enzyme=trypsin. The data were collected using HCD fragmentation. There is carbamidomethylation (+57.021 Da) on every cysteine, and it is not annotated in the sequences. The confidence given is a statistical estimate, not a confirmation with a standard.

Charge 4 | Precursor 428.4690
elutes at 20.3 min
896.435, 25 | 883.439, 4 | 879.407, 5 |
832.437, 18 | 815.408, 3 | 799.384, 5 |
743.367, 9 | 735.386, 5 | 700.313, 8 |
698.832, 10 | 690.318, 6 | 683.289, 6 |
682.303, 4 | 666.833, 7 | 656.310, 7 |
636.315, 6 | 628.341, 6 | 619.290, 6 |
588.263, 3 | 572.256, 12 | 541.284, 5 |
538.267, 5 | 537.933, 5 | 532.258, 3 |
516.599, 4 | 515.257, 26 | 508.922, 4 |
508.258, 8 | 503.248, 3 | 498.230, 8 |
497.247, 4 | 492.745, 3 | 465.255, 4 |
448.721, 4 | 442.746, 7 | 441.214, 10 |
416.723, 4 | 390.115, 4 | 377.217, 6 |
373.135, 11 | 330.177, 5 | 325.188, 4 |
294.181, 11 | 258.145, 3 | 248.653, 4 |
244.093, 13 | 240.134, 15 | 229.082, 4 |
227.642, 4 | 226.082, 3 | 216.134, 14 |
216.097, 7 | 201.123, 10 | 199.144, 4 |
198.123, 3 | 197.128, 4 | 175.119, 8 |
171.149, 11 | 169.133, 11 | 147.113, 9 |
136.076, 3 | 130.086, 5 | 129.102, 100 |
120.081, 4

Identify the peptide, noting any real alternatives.
VSKNEEKPVQMM(ox)FK
Match confidence: high, 90%
Other contenders: VSKNEEKPVQM(ox)MFK - very low, 5%

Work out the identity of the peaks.
imm F	120.081
y1-H2O	129.102
y1-NH3	130.086
y1	147.113
y2	294.181
int. PVQ	325.188
int. SKN	330.177
int. NEE	373.135
y3-CH4SO	377.217
y7-CH4SO++	416.723
y3	441.214
y7++	448.721
y4-CH4SO	508.258
y12+++	508.922
y13+++	537.933
y13+++ M+1	538.267
y4	572.256
y5-CH4SO	636.315
y11-CH4SO++	666.833
y5-NH3	683.289
y11-NH3++	690.318
y11++	698.832
y5	700.313
y6-CH4SO	735.386
y6	799.384
y7-CH4SO	832.437
y7-NH3	879.407
y7	896.435

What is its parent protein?
Serpin B6 (SERPINB6, P35237), residues 189 to 202.

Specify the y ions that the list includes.
y1, y2, y3, y4, y5, y6, y7, y11, y12 and y13.

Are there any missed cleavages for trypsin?
1 left uncut: after K3.

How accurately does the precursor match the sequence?
Calc. m/z 428.4693, error -0.7 ppm.